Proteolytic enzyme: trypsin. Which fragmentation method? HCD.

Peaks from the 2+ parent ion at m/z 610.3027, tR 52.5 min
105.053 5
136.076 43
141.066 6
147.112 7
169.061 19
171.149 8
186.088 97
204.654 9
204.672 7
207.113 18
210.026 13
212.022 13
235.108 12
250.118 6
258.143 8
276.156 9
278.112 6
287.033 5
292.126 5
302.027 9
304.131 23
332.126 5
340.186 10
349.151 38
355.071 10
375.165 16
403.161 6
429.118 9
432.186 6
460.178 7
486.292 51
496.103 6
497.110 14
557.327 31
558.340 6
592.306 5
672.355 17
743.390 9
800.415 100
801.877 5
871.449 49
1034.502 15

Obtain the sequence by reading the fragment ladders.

The precursor sits at m/z 610.3027 with charge 2+, so the neutral mass is 1218.591 Da.

y ladder from the C-terminus, baseline water + proton = 19.018:
y1 147.112: +128.094 = K
y2 276.156: +129.044 = E
y4 486.292: +210.136 = a gap that could be L/I + P
y5 557.327: +71.035 = A
y6 672.355: +115.028 = D
y7 743.390: +71.035 = A
y8 800.415: +57.025 = G
y9 871.449: +71.034 = A
y10 1034.502: +163.053 = Y
Delta (MH+ - last y): 185.10 = a gap that could be A + N, or G + Q

The b-ion series, read from the N-terminus, with a start of 1.007 (one proton):
b2 186.088: +185.081 = a gap that could be A + N, or G + Q
b3 349.151: +163.063 = Y

Partial sequence: [gap 185.081]YAGADA[gap 210.136]EK.

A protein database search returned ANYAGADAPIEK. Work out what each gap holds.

Gap 185.081 -> AN (185.080)
Gap 210.136 -> PI (210.137)
Calculated mass 1218.588 Da; observed 1218.591 Da.

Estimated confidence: 99%
Peak assignments: 136.08 = imm Y | 147.11 = y1 | 169.06 = b2-NH3 | 186.09 = b2 | 207.11 = internal YA-CO | 235.11 = internal YA | 250.12 = internal NY-CO | 258.14 = y2-H2O | 276.16 = y2 | 278.11 = internal NY | 292.13 = internal YAG | 332.13 = b3-NH3 | 340.19 = internal PIE | 349.15 = b3 | 403.16 = b4-NH3 | 460.18 = b5-NH3 | 486.29 = y4 | 557.33 = y5 | 672.36 = y6 | 743.39 = y7 | 800.42 = y8 | 871.45 = y9 | 1034.50 = y10